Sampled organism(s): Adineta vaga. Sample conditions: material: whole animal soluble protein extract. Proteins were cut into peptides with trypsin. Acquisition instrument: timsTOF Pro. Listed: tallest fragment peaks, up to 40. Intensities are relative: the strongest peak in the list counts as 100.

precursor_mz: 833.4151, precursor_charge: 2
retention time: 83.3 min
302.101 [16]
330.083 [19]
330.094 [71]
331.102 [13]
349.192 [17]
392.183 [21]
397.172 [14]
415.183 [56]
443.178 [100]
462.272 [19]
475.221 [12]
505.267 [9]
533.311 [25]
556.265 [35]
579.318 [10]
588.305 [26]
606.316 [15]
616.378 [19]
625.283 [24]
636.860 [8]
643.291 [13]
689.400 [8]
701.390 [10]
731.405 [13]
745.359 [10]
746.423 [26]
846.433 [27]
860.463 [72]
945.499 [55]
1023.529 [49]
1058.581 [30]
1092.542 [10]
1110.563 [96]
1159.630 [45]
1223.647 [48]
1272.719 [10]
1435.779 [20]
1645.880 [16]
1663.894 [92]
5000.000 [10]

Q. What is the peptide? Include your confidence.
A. (+42.01)-GDDILSYNGGVALAMK
Conf.: 0.99

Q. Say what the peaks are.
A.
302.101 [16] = a3
330.083 [19] = ?
330.094 [71] = b3
331.102 [13] = ?
349.192 [17] = y3
392.183 [21] = ?
397.172 [14] = ?
415.183 [56] = a4
443.178 [100] = b4
462.272 [19] = y4
475.221 [12] = ?
505.267 [9] = ?
533.311 [25] = y5
556.265 [35] = b5
579.318 [10] = ?
588.305 [26] = ?
606.316 [15] = ?
616.378 [19] = ?
625.283 [24] = b6-H2O
636.860 [8] = ?
643.291 [13] = b6
689.400 [8] = y7
701.390 [10] = ?
731.405 [13] = ?
745.359 [10] = ?
746.423 [26] = y8
846.433 [27] = ?
860.463 [72] = y9
945.499 [55] = ?
1023.529 [49] = y10
1058.581 [30] = ?
1092.542 [10] = y11-H2O
1110.563 [96] = y11
1159.630 [45] = ?
1223.647 [48] = y12
1272.719 [10] = ?
1435.779 [20] = ?
1645.880 [16] = ?
1663.894 [92] = ?
5000.000 [10] = ?

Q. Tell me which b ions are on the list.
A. b3, b4, b5 and b6.

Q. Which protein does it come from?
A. Proteasome subunit beta (EDS130_LOCUS26658, A0A815BXE6, Adineta ricciae), residues 2 to 17; the same sequence is also encoded elsewhere (other genes: 3).

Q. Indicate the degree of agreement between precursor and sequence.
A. We calculate m/z 833.4113, so the error is +4.6 ppm.